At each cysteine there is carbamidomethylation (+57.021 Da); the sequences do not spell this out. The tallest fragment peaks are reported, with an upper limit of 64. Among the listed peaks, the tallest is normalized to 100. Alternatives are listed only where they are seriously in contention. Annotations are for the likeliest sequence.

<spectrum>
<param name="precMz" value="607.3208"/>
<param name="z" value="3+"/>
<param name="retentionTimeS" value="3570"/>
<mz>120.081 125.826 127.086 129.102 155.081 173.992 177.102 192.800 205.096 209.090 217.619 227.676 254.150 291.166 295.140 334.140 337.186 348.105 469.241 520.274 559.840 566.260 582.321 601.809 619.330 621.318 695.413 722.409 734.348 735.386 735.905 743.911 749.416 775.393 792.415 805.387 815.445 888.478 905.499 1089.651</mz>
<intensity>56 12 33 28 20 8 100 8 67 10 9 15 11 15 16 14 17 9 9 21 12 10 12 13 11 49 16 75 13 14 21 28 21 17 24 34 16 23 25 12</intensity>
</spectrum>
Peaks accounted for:
291.166,y3 +GSK
520.274,y5 +TQ
621.318,y6 +T
792.415,y7 +K(carb)
905.499,y8 +L
743.911,y14++
205.096,b2 +GF
334.140,b3 +E
129.102,y1-H2O
775.393,y7-NH3
888.478,y8-NH3
177.102,a2
127.086,int. PG-CO
155.081,int. PG
254.150,int. PGV
469.241,int. PGVTN
582.321,int. PGVTNI
120.081,F immonium
Top hit: GFEPGVTNILK(carb)TTQGSK 40%

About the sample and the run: Biological source: Homo sapiens. Sample details: material: colon biopsy tissue; clinical group: severe ulcerative colitis; treatment: none (no infliximab history). Digestion enzyme: trypsin. Spectra were recorded on Orbitrap Exploris 480 using HCD fragmentation.